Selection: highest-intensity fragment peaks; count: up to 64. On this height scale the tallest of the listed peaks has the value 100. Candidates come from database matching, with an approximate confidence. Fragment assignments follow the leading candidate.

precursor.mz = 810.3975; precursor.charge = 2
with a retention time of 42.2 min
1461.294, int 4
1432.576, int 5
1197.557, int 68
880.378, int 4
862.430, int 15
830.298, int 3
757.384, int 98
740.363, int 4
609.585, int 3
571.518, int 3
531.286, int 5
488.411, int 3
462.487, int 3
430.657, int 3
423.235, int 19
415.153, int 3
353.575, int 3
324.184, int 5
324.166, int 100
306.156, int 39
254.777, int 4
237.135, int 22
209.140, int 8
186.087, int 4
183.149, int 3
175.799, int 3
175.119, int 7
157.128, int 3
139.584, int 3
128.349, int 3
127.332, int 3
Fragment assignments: y1 at 175.119; y4 at 531.286; y6 at 757.384; y10 at 1197.557; b3 at 324.166; b4 at 423.235; y6-NH3 at 740.363; b3-H2O at 306.156; internal VH-CO at 209.140; internal VH at 237.135
Rank 1: SVHVPMPDPEVQER, 90%
Elemental formula: C69H110N20O23S; Monoisotopic mass: 1618.7773 Da; Error: +1.9 ppm; Matched intensity: 81%; Backbone bonds with an ion: 5 of 13; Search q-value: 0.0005; Source protein: NKAP domain containing 1 (Nkapd1, E9PUQ3); Location: 257-270; Protein's organism: Mus musculus; Observed mass: 1618.780 Da; Residues the ladder does not order: S1-H3, P5-D8, P9-E10, V11-E13

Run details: Organism of origin: Mus musculus. Sample conditions: strain: Neuro-2a; material: cell lysate pulldown; genotype: GFP-ataxin-1[85Q] expression; treatment: arsenite; dose: 300 uM; time: 1 h arsenite after 24 h transfection; extract: GFP-trap pulldown. The digest was prepared with trypsin. The data come from Q Exactive.